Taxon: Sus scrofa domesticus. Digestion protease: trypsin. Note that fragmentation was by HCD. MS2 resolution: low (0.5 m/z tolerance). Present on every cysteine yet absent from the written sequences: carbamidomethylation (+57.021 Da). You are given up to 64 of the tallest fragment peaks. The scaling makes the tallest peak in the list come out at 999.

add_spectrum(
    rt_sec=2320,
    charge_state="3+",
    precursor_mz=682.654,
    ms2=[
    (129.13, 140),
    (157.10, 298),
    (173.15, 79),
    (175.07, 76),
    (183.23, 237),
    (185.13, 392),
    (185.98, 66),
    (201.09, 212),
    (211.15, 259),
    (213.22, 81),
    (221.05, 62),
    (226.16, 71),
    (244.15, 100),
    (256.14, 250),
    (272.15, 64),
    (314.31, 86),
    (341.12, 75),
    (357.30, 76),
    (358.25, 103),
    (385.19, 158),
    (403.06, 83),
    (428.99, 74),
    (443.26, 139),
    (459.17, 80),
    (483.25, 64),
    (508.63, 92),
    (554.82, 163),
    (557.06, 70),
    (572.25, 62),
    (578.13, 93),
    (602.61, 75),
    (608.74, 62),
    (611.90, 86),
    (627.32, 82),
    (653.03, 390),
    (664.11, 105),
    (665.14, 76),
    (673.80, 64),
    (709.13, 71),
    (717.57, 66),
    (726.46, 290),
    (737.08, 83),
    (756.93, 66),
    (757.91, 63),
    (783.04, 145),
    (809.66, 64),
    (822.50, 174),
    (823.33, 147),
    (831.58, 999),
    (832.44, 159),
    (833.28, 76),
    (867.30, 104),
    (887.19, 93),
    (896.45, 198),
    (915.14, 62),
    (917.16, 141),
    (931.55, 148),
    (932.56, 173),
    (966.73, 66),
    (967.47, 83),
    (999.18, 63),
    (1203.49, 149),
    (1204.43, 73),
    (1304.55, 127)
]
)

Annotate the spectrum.
443.26 is y3+ +HRM | 572.25 is y4+ +E | 823.33 is y6+ +NH | 1203.49 is y9+ +GYC | 1304.55 is y10+ +T | 653.03 is y10++ | 726.46 is y11++ +F | 783.04 is y12++ +L | 831.58 is y13++ +P | 554.82 is y13+++ | 931.55 is y15++ +AE | 185.13 is b2+ +IA | 256.14 is b3+ +A | 385.19 is b4+ +E | 822.50 is y13-H2O++ | 157.10 is a2+ | 357.30 is a4+ | 1204.43 is y9+ iso1

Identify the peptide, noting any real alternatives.
IAAEPLFTGYCNHEHRM
ID confidence: secure

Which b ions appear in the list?
b2, b3 and b4.